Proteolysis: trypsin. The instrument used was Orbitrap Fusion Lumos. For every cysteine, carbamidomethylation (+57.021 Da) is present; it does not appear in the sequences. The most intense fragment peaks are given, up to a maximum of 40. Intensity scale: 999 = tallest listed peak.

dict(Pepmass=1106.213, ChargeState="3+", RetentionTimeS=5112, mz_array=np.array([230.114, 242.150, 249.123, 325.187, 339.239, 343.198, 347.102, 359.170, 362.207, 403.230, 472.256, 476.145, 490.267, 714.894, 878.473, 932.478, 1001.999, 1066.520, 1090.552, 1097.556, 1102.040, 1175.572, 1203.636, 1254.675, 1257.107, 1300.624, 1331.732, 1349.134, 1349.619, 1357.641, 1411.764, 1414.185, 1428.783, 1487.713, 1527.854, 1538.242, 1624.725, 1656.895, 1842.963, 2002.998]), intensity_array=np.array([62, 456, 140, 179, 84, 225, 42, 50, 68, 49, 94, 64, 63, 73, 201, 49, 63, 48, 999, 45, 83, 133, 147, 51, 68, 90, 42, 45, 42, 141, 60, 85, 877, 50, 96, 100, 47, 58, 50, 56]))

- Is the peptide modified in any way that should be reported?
  None to report.

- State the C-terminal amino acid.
  Arginine, written R.

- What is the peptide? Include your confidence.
  1. LQTFLNSYFAECGEEVPKIPDNTFILDR [0.99]

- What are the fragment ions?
  403.230 -> y3 +LDR | 878.473 -> y7 | 1090.552 -> y9 +PD | 1203.636 -> y10 +I | 1331.732 -> y11 +K | 1428.783 -> y12 +P | 714.894 -> y12++ | 1527.854 -> y13 +V | 1656.895 -> y14 +E | 1842.963 -> y16 +GE | 2002.998 -> y17 +C | 1001.999 -> y17++ | 1066.520 -> y18++ +E | 1102.040 -> y19++ +A | 1175.572 -> y20++ +F | 1257.107 -> y21++ +Y | 1300.624 -> y22++ +S | 1357.641 -> y23++ +N | 1414.185 -> y24++ +L | 1487.713 -> y25++ +F | 1538.242 -> y26++ +T | 242.150 -> b2 +LQ | 343.198 -> b3 +T | 490.267 -> b4 +F | 1411.764 -> y12-NH3 | 1349.134 -> y23-NH3++ | 325.187 -> b3-H2O | 472.256 -> b4-H2O | 230.114 -> QT internal | 249.123 -> TF internal | 339.239 -> PKI internal | 347.102 -> ECG internal | 362.207 -> TFL internal | 476.145 -> ECGE internal

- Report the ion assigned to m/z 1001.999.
  Peak m/z 1001.999 -> y17++: the last 17 residues (CGEEVPKIPDNTFILDR), charge 2+.

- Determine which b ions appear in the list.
  b2, b3 and b4.

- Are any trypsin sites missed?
  Count: 1. Location: after K18.